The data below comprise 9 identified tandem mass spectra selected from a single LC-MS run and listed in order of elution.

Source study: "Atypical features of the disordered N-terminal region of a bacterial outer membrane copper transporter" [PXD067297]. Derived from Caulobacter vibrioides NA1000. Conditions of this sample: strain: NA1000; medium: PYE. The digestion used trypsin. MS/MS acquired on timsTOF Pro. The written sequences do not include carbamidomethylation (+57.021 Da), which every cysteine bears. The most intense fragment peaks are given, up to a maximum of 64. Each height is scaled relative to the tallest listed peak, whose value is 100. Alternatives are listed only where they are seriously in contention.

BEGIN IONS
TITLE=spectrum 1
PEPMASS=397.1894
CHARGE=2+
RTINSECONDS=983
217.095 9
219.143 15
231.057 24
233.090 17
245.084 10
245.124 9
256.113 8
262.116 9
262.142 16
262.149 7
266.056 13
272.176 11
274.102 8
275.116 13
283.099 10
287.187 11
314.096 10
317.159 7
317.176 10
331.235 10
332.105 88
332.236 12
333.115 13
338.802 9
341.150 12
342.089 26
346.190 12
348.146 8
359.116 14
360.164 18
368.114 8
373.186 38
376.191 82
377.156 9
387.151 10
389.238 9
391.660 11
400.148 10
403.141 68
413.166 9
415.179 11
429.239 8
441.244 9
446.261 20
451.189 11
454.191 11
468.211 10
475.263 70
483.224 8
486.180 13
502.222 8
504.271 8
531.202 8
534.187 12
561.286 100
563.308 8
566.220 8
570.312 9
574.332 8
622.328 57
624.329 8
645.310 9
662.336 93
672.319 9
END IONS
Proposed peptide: MTDDAIK [confident, 98%]
Explained intensity: 21%
Fragment ions: 331.235 y_3, 429.239 y_4-NH3, 446.261 y_4, 534.187 b_5, 561.286 y_5, 645.310 y_6-NH3, 662.336 y_6

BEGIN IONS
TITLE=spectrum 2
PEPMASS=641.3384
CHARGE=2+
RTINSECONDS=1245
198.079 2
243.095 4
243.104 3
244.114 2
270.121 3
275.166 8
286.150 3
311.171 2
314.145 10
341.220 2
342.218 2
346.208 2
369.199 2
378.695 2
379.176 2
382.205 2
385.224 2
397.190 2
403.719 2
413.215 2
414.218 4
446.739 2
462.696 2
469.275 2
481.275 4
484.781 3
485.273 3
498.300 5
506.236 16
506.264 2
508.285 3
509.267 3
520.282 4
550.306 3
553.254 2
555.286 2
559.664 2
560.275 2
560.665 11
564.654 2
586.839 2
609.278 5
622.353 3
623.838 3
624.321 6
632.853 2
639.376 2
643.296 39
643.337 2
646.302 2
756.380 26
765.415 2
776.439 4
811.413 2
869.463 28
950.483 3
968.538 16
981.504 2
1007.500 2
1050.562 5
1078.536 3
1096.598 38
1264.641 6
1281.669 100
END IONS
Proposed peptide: GQGAVLIHCAAGK [confident, 99%]
Explained intensity: 70%
Fragment ions: 286.150 a_4, 314.145 b_4, 341.220 int. GAVL, 346.208 y_4, 378.695 y_7^2, 413.215 b_5, 506.236 y_5, 508.285 b_6-H2O, 509.267 b_6-NH3, 520.282 y_10^2, 622.353 b_7-NH3, 639.376 b_7, 643.296 y_6, 756.380 y_7, 776.439 b_8, 869.463 y_8, 968.538 y_9, 1007.500 b_10, 1078.536 b_11, 1096.598 y_11, 1281.669 precursor

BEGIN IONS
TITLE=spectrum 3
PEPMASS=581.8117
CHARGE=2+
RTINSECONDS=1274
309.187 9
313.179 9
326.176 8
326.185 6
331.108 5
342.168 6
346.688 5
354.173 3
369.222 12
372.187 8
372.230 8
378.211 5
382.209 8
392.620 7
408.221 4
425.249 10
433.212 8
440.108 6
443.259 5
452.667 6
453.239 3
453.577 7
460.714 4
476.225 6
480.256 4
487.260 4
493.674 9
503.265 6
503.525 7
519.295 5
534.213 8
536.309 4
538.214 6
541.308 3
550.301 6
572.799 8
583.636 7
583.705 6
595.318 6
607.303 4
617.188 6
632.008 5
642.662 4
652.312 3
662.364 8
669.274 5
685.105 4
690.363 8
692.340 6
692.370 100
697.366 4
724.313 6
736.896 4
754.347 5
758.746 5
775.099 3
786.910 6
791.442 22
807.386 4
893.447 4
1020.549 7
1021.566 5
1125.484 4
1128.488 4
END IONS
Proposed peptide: AAGATVPPEPPR [probable, 90%]
Explained intensity: 38%
Fragment ions: 346.688 y_6^2, 354.173 b_5-H2O, 369.222 y_3, 372.187 b_5, 453.239 b_6-H2O, 480.256 y_4-H2O, 550.301 b_7-H2O, 572.799 precursor-H2O^2, 595.318 y_5, 692.370 y_6, 791.442 y_7, 1020.549 y_10

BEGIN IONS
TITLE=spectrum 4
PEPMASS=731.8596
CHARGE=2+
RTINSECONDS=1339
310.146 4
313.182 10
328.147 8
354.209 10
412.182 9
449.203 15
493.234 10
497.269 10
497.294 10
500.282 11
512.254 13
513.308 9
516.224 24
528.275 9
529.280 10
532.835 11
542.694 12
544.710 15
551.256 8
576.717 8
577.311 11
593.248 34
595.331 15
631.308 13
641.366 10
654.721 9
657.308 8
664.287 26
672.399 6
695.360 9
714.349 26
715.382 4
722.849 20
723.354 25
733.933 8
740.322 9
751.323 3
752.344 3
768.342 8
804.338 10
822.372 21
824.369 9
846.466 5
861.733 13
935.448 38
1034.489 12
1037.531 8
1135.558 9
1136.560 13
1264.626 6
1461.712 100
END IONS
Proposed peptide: QAGATVLASASSDER [probable, 90%]
Explained intensity: 34%
Fragment ions: 310.146 b_4-H2O, 412.182 b_5-NH3, 500.282 a_6, 528.275 b_6, 593.248 y_5, 641.366 b_7, 664.287 y_6, 695.360 b_8-NH3, 722.849 precursor-H2O^2, 723.354 precursor-NH3^2, 751.323 y_7, 804.338 y_8-H2O, 822.372 y_8, 935.448 y_9, 1135.558 y_11

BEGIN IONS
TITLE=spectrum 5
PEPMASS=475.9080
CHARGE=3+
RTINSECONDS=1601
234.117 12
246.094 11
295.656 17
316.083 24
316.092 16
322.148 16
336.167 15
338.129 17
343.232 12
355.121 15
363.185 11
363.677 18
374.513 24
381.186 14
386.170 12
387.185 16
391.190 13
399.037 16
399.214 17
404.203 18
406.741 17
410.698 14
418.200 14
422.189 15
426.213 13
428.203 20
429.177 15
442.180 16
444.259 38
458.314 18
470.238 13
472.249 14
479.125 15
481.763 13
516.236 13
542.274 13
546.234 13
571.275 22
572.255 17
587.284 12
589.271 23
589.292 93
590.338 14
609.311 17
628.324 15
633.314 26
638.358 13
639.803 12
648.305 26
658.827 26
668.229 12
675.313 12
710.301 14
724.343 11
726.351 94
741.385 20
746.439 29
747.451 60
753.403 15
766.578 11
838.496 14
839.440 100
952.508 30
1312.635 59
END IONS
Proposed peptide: LDNMILHPTESR [confident, 99%]
Explained intensity: 37%
Fragment ions: 336.167 int. HPT, 363.677 y_6^2, 391.190 y_3, 410.698 b_7-NH3^2, 470.238 precursor-NH3^3, 571.275 y_5-H2O, 587.284 b_5, 589.292 y_5, 648.305 y_11-NH3^2, 726.351 y_6, 839.440 y_7, 952.508 y_8, 1312.635 y_11

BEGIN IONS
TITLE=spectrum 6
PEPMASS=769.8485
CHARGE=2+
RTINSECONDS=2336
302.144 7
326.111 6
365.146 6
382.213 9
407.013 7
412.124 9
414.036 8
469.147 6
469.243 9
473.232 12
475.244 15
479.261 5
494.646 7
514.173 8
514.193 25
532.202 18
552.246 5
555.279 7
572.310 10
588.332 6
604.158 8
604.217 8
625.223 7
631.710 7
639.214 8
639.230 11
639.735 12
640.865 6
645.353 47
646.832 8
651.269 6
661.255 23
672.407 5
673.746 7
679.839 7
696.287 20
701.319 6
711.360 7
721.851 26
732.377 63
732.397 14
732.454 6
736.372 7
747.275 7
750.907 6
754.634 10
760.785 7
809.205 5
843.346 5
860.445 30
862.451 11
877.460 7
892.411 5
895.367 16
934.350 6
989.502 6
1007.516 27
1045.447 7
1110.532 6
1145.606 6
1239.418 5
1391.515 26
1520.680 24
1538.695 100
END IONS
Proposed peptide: [Gln->pyro-Glu]-QGDFTFQSGLEQAK [probable, 90%]
Explained intensity: 26%
Fragment ions: 475.244 y_4, 514.193 b_5-H2O, 532.202 b_5, 588.332 y_5, 645.353 y_6, 661.255 b_6-H2O, 732.397 y_7, 860.445 y_8, 934.350 b_9-NH3, 989.502 y_9-H2O, 1007.516 y_9

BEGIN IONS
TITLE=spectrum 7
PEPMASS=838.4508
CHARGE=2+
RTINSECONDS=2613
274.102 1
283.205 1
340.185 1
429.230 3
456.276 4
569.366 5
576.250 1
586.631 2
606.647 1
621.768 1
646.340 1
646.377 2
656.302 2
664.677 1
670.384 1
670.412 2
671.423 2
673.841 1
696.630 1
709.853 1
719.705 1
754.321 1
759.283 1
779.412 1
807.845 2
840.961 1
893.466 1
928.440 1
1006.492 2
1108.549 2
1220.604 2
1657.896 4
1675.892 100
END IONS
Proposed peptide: KLDVITNDMLSDALK [probable, 90%]
Explained intensity: 78%
Fragment ions: 340.185 b_3-NH3, 429.230 y_4-NH3, 456.276 b_4, 569.366 b_5, 646.377 y_6, 670.412 b_6, 1006.492 y_9, 1220.604 y_11, 1675.892 precursor

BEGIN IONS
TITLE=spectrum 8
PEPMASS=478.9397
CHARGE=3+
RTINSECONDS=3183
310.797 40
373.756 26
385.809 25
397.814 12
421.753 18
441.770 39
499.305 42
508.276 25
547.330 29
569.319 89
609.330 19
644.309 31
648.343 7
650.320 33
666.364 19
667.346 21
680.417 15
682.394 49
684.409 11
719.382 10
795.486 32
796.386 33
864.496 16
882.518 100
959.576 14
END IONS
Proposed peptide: GGLDPLSLLTGHVR [probable, 90%]
Explained intensity: 43%
Fragment ions: 441.770 y_8^2, 569.319 y_5, 682.394 y_6, 795.486 y_7, 864.496 y_8-H2O, 882.518 y_8

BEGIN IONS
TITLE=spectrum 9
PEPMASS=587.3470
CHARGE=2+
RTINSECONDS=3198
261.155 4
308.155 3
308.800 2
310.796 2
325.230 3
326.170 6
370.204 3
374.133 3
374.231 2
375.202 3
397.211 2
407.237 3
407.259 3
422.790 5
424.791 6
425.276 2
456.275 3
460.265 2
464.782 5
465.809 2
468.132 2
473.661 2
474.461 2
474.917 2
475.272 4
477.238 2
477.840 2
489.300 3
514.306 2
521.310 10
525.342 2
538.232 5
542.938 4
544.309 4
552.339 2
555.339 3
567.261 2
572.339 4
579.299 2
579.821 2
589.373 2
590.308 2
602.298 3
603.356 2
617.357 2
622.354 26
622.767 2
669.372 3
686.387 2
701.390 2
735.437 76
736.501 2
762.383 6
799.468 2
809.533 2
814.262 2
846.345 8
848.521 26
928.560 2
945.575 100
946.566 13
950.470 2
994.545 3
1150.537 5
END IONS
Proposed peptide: DIPIITFINK [confident, 99%]
Explained intensity: 63%
Fragment ions: 261.155 y_2, 326.170 b_3, 375.202 int. FIN, 425.276 int. PIIT, 464.782 y_8-NH3^2, 521.310 y_4, 552.339 b_5, 572.339 int. PIITF, 622.354 y_5, 735.437 y_6, 848.521 y_7, 945.575 y_8